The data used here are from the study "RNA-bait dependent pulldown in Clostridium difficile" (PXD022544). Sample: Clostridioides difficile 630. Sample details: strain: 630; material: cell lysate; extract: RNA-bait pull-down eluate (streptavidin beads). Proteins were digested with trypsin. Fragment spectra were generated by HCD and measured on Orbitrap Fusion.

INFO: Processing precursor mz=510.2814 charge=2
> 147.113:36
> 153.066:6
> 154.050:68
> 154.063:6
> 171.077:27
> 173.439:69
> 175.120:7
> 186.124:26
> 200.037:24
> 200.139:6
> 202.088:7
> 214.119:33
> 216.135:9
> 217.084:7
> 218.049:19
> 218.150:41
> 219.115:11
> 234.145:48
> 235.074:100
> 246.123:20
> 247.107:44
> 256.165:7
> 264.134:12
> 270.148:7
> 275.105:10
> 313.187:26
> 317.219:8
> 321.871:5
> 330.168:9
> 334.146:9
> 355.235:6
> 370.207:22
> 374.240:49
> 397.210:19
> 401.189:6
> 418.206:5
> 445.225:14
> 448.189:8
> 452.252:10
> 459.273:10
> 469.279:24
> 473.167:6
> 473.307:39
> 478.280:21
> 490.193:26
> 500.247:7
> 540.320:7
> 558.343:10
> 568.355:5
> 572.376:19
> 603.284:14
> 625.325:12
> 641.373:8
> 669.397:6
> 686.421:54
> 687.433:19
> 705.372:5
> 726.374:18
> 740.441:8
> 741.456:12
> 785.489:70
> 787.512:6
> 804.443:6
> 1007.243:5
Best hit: SM[+15.9949]VNVVGVAK
Match probability: 99%
Modified residues: oxidation on M2 | Chemical formula: C43H78N12O14S | Calculated mass: 1018.5481 Da | Mass error: +0.1 ppm | Taxon: Clostridioides difficile | Order not shown by the fragments: S1-M2
Peaks accounted for: b2 = 235.07, y8 = 785.49, y7 = 686.42, y4 = 374.24, y2 = 218.15, y5 = 473.31, y1 = 147.11, b2-CH4SO = 171.08, VNV internal = 313.19, NVVG internal = 370.21, precursor-CH4SO++ = 478.28, y6 = 572.38, b3 = 334.15, b4 = 448.19, y3 = 317.22, VVG internal = 256.17, VVGV internal = 355.24, y7-NH3 = 669.40, y2-H2O = 200.14